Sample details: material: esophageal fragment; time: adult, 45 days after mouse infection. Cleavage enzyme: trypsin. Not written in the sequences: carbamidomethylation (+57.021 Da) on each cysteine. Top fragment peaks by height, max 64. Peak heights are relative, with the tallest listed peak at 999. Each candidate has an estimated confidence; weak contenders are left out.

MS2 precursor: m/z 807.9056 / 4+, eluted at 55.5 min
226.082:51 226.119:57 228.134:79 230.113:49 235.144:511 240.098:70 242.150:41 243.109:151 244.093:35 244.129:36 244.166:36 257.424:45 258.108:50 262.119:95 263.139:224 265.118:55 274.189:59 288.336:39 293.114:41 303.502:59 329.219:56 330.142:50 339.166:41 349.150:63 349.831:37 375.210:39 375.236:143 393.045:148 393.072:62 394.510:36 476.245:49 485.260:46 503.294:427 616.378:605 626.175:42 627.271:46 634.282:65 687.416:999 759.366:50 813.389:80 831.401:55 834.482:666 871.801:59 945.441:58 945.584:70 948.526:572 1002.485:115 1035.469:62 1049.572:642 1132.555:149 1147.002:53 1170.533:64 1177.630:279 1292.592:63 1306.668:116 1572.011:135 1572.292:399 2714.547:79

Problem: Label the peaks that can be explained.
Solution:
* 274.189 = y2 +VR
* 375.236 = y3 +T
* 503.294 = y4 +Q
* 616.378 = y5 +I
* 687.416 = y6 +A
* 834.482 = y7 +F
* 948.526 = y8 +N
* 1049.572 = y9 +T
* 1177.630 = y10 +Q
* 1306.668 = y11 +E
* 263.139 = b2 +VY
* 634.282 = b5 +ENQ
* 1132.555 = b9
* 235.144 = a2
* 226.082 = internal EN-H2O
* 228.134 = internal NI
* 230.113 = internal QT
* 240.098 = internal EQ-H2O
* 242.150 = internal QL
* 243.109 = internal NQ
* 244.093 = internal EN
* 258.108 = internal EQ
* 262.119 = internal FN
* 265.118 = internal YE-CO
* 293.114 = internal YE
* 330.142 = internal SNQ
* 349.150 = internal SFN

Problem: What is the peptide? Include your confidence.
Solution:
1) VYENQKEQLSNQSFNIEQTNFAIQTVR: confident

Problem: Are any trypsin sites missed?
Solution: 1: after K6.

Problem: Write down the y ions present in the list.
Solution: y2, y3, y4, y5, y6, y7, y8, y9, y10 and y11.